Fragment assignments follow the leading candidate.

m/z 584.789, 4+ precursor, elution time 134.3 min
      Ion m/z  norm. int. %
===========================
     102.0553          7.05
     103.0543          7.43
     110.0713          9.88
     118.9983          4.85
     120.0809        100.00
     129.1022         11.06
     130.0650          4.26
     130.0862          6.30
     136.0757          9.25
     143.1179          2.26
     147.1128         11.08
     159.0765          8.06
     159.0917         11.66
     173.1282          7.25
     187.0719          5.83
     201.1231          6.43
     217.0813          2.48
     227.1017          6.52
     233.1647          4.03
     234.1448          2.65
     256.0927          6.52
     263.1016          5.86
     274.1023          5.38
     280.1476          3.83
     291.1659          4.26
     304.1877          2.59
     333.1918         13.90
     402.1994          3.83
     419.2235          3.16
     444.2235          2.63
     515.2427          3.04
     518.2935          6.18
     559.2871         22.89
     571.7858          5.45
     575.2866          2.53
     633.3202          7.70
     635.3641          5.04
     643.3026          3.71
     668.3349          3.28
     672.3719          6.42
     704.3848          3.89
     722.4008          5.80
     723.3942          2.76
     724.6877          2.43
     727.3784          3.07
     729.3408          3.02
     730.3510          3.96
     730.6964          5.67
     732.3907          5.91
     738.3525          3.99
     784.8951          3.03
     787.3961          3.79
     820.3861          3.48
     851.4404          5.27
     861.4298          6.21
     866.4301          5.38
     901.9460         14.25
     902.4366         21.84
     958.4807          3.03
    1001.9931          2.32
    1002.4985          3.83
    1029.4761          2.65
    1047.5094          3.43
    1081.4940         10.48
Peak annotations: 147.1128 y_1, 234.1448 y_2, 291.1659 y_3, 419.2235 y_4, 518.2935 y_5, 633.3202 y_6, 732.3907 y_7, 861.4298 y_8, 1047.5094 y_9, 727.3784 y_12^2, 784.8951 y_13^2, 866.4301 y_14^2, 901.9460 y_15^2, 958.4807 y_16^2, 1001.9931 y_17^2, 668.3349 y_17^3, 730.3510 y_19^3, 263.1016 b_2, 738.3525 b_12^2, 129.1022 y_1-H2O, 130.0862 y_1-NH3, 402.1994 y_4-NH3, 571.7858 y_10-H2O^2, 729.3408 b_12-H2O^2, 159.0765 internal AS, 173.1282 internal SI-CO, 187.0719 internal N(deam)A, 201.1231 internal SI, 256.0927 internal N(deam)AS-H2O, 274.1023 internal N(deam)AS, 102.0553 Imm-E, 110.0713 Imm-H, 120.0809 Imm-F, 136.0757 Imm-Y, 159.0917 Imm-W, 1002.4985 y_17^2 isotope
Proposed sequence: FN(deam)ASIAYDRHLWEVDVQGSK (confidence 99%)
PTMs: deamidation on N2; Molecular formula: C105H154N28O33; Explained intensity: 65%; Cleavages seen: 17 of 19; Protein match: Argininosuccinate lyase (ASL, P04424); Species: Homo sapiens

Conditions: Sampled organism(s): Homo sapiens. Recorded for this sample: method: Q Exactive, LC-MS/MS. Proteins were proteolysed with trypsin. Fragmentation used: HCD.